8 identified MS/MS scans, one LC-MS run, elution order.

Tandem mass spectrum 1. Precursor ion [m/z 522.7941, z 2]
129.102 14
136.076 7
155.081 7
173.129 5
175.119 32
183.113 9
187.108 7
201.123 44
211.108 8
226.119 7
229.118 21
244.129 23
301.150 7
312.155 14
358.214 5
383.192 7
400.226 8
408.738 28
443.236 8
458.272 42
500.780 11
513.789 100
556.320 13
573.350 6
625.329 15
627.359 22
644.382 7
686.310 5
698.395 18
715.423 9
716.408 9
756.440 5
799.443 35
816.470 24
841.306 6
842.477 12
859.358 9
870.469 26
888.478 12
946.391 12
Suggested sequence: EVTAALRER 0.99
Monoisotopic mass: 1043.5724 Da
Precursor error: +1.2 ppm
Protein's organism: Homo sapiens
Matched peaks:
y1 +R	175.119
y4 +LRE	573.350
y5 +A	644.382
y6 +A	715.423
y6++	358.214
y7 +T	816.470
y7++	408.738
y8++ +V	458.272
b2 +EV	229.118
b8	870.469
y3-NH3	443.236
y4-NH3	556.320
y5-NH3	627.359
y6-NH3	698.395
y7-NH3	799.443
y7-NH3++	400.226
b2-H2O	211.108
b3-H2O	312.155
b4-H2O	383.192
a2	201.123
a8	842.477
precursor-H2O++	513.789
TAA-H2O internal	226.119
TAA internal	244.129

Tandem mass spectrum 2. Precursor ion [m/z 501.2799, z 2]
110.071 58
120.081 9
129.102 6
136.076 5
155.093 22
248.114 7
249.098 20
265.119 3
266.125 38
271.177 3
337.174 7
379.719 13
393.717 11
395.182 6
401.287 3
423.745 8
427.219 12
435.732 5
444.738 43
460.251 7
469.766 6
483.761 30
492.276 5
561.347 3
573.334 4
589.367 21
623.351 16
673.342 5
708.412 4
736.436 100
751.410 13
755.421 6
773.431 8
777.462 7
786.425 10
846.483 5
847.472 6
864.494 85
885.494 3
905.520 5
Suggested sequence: HQFSTLRI 0.99
Monoisotopic mass: 1000.5454 Da
Precursor error: -0.2 ppm
Protein's organism: Homo sapiens
Matched peaks:
y3 +LRI	401.287
y5 +ST	589.367
y6 +F	736.436
y7 +Q	864.494
b2 +HQ	266.125
b7++	435.732
y2-NH3	271.177
y7-H2O	846.483
y7-NH3	847.472
y7-H2O++	423.745
b2-H2O	248.114
b2-NH3	249.098
b3-H2O	395.182
b7-NH3++	427.219
precursor-H2O++	492.276
Imm-H	110.071
Imm-F	120.081

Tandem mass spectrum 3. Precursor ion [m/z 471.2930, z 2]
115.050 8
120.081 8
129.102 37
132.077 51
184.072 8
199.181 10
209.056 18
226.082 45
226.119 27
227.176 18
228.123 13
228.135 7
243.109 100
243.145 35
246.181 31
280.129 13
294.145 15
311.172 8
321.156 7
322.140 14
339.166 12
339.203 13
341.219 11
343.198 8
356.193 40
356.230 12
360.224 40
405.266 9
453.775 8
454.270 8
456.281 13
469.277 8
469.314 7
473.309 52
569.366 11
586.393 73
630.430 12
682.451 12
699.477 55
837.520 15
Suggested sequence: NQIILNKV 0.99
Monoisotopic mass: 940.5706 Da
Precursor error: +0.9 ppm
Protein's organism: Homo sapiens
Matched peaks:
y2 +KV	246.181
y3 +N	360.224
y4 +L	473.309
y5 +I	586.393
y6 +I	699.477
b2 +NQ	243.109
b3 +I	356.193
b4 +I	469.277
y3-NH3	343.198
y4-NH3	456.281
y5-NH3	569.366
y6-NH3	682.451
b2-NH3	226.082
b3-NH3	339.166
II-CO internal	199.181
II internal	227.176
LN internal	228.135
NK internal	243.145
ILN internal	341.219
LNK internal	356.230
ILNK internal	469.314

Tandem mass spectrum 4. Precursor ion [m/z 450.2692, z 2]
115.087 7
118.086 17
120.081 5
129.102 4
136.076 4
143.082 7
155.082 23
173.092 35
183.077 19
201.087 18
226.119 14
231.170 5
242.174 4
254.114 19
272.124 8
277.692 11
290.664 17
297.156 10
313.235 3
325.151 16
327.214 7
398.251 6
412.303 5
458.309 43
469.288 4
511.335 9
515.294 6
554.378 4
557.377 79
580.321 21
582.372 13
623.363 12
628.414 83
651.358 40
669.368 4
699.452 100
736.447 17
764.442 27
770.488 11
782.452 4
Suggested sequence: EAAAVRALV 0.99
Monoisotopic mass: 898.5236 Da
Precursor error: +0.3 ppm
Protein's organism: Homo sapiens
Matched peaks:
y1 +V	118.086
y2 +L	231.170
y4 +RA	458.309
y5 +V	557.377
y6 +A	628.414
y7 +A	699.452
y8 +A	770.488
b2 +EA	201.087
b3 +A	272.124
b7	669.368
b8 +L	782.452
b2-H2O	183.077
b3-H2O	254.114
b4-H2O	325.151
b6-H2O	580.321
b6-H2O++	290.664
b7-H2O	651.358
b8-H2O	764.442
a2	173.092
AA-CO internal	115.087
AA internal	143.082
AVR internal	327.214
AAVR internal	398.251

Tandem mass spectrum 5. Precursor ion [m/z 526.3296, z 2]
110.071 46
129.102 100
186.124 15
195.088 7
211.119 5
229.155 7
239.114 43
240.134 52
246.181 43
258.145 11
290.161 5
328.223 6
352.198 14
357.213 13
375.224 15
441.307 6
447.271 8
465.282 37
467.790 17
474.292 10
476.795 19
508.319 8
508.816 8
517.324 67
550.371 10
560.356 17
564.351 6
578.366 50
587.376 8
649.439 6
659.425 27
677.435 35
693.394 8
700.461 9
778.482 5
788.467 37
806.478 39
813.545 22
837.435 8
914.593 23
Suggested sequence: HTILIVEKV 0.99
Monoisotopic mass: 1050.6437 Da
Precursor error: +0.9 ppm
Protein's organism: Homo sapiens
Matched peaks:
y2 +KV	246.181
y3 +E	375.224
y4 +V	474.292
y5 +I	587.376
y6 +L	700.461
y7 +I	813.545
y8 +T	914.593
b2 +HT	239.114
b3 +I	352.198
b4 +L	465.282
b5 +I	578.366
b6 +V	677.435
b7 +E	806.478
b8++ +K	467.790
y2-NH3	229.155
y3-H2O	357.213
b4-H2O	447.271
b5-H2O	560.356
b6-H2O	659.425
b7-H2O	788.467
a2	211.119
a5	550.371
a6	649.439
a7	778.482
precursor-H2O++	517.324
EK-H2O internal	240.134
EK internal	258.145
TIL internal	328.223
TILI internal	441.307
Imm-H	110.071

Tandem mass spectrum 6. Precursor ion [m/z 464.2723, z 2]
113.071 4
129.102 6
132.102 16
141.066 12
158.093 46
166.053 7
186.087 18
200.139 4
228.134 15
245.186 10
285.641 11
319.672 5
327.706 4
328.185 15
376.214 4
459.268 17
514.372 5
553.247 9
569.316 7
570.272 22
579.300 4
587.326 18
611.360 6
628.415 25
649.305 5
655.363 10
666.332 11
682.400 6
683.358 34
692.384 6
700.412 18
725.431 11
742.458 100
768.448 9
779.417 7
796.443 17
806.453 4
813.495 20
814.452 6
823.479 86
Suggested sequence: NANNRLLL 0.99
Monoisotopic mass: 926.5298 Da
Precursor error: +0.3 ppm
Protein's organism: Homo sapiens
Matched peaks:
y1 +L	132.102
y2 +L	245.186
y4 +RL	514.372
y5 +N	628.415
y6 +N	742.458
y7 +A	813.495
b2 +NA	186.087
b5 +NNR	570.272
b5++	285.641
b6 +L	683.358
b7 +L	796.443
y6-NH3	725.431
b5-NH3	553.247
b6-NH3	666.332
b7-NH3	779.417
a2	158.093
a6	655.363
a7	768.448

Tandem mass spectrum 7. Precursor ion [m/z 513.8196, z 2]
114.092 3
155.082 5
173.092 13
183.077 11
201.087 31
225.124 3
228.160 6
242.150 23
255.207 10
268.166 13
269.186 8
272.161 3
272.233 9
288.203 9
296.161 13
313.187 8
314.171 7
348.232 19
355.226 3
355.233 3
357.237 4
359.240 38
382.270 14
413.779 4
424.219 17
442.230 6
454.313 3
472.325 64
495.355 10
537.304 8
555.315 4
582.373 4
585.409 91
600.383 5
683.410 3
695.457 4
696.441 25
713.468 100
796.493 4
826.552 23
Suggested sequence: EAIQLIARI 0.99
Monoisotopic mass: 1025.6233 Da
Precursor error: +1.3 ppm
Protein's organism: Homo sapiens
Matched peaks:
y2 +RI	288.203
y3 +A	359.240
y4 +I	472.325
y5 +L	585.409
y6 +Q	713.468
y6++	357.237
y7 +I	826.552
y7++	413.779
b2 +EA	201.087
b3 +I	314.171
b4 +Q	442.230
b5 +L	555.315
y1-H2O	114.092
y4-H2O	454.313
y6-NH3	696.441
b2-H2O	183.077
b3-H2O	296.161
b4-H2O	424.219
b5-H2O	537.304
a2	173.092
IQ internal	242.150
AIQ internal	313.187
IQL internal	355.233

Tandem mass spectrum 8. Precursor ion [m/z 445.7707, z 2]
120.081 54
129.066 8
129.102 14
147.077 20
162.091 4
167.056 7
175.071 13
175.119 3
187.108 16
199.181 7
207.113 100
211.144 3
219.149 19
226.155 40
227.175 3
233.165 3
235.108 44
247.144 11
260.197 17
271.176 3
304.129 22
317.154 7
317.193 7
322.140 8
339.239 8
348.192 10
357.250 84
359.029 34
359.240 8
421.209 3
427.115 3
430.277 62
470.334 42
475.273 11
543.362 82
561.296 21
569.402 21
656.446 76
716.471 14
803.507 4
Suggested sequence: SSFVLPKL 0.99
Monoisotopic mass: 889.5273 Da
Precursor error: -0.5 ppm
Protein's organism: Homo sapiens
Matched peaks:
y2 +KL	260.197
y3 +P	357.250
y4 +L	470.334
y5 +V	569.402
y6 +F	716.471
y7 +S	803.507
b2 +SS	175.071
b3 +F	322.140
b4 +V	421.209
y3-H2O	339.239
b3-H2O	304.129
a2	147.077
Imm-F	120.081

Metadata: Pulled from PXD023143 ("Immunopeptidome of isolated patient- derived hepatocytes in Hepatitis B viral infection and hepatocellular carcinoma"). Organism(s): Homo sapiens. HLA-I immunoprecipitation from isolated hepatocytes; peptides eluted with 0.15% TFA, 10 kDa filtered, C18/HLB desalted; nanoLC (50 cm C18, 2 h gradient) on Orbitrap Fusion Lumos, positive mode, DDA with HCD fragmentation. Sample conditions: extract: HLA-I bound peptides (immunoprecipitation). Keep in mind that nobody digested this sample with a protease before measuring it. Measured on Orbitrap Fusion Lumos (HCD).